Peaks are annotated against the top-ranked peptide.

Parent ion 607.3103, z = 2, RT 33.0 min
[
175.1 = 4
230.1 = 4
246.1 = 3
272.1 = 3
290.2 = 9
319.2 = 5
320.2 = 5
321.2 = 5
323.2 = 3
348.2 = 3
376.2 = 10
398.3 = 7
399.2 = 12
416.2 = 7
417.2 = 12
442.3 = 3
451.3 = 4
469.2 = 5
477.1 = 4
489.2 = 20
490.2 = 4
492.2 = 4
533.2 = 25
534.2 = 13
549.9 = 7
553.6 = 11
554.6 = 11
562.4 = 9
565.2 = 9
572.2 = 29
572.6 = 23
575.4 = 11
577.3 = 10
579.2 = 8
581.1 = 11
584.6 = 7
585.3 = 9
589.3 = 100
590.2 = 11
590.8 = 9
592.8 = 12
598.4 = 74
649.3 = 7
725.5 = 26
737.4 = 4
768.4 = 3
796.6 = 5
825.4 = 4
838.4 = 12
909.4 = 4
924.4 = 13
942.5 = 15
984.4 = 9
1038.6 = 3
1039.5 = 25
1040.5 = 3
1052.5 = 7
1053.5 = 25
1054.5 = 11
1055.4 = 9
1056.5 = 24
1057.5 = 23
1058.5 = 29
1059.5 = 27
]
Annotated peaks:
175.1: y1
290.2: y2
489.2: y4
838.4: y7
376.2: b1
725.5: b4
924.4: b6
1039.5: b7
272.1: y2-H2O
348.2: a1
768.4: a5
598.4: parent-H2O^2
490.2: y4 13C
1040.5: b7 13C
Sequences that fit:
1) [+304.2071]-AYGEAQDR [confident, 98%]
Formula: C45[13C]7H81N13[15N]2O18
Calculated monoisotopic mass: 1212.6060 Da
Precursor mass error: +0.1 ppm
Source protein: UPF0182 protein KY5_5326 (KY5_5326, A0A291QFT9)
Species: Streptomyces formicae
Measured neutral mass: 1212.606 Da

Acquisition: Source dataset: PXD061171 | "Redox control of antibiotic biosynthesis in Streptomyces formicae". The analysed material came from Streptomyces formicae. Recorded for this sample: material: whole-cell biomass; medium: SFM agar; time: 5 days growth. For digestion, trypsin was used. Measured on Orbitrap Eclipse (CID). Expect fragment mass errors of up to 0.5 m/z.